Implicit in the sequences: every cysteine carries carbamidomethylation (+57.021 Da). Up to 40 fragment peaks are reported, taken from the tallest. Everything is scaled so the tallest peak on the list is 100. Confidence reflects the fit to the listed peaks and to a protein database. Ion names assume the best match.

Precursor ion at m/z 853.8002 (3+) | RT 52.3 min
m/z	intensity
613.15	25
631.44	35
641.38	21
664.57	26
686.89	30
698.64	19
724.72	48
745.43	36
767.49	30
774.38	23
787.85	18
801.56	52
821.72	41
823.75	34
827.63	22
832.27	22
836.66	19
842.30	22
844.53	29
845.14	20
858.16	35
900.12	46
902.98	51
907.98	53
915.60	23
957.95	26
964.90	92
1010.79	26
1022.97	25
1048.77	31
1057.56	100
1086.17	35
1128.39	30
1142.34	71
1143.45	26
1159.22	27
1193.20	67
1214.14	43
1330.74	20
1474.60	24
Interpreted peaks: 1057.56 b20(2+), 964.90 b18(2+), 1193.20 b23(2+), 907.98 b17(2+), 902.98 y17(2+), 745.43 y7, 1086.17 b21(2+), 631.44 y6, 1048.77 b20-H2O(2+), 844.53 y8, 1159.22 y22(2+), 827.63 y8-NH3
Putative peptide: EIVSQAKELFGSVDVLVNNAGITR
Posterior probability: 90%
Other possibilities: none close
Monoisotopic mass: 2558.3704 Da
Precursor error: +3.3 ppm
Matched intensity: 41%
Cleavages seen: 8 of 23
Source protein: 3-oxoacyl-[acyl-carrier-protein] reductase (C8U37_10975, A0A2T5IKF3)

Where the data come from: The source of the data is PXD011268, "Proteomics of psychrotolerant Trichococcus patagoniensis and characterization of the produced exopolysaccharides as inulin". Origin (species): Trichococcus patagoniensis. Sample details: strain: DSM 18806T; material: cells; treatment: growth at 30 °C; extract: French press lysate, in-gel tryptic digest; fraction: gel slice c. Protein cleavage by trypsin. MS2 spectra: CID, acquired on LTQ Orbitrap. Fragments were measured at unit resolution, so match them within 0.5 m/z.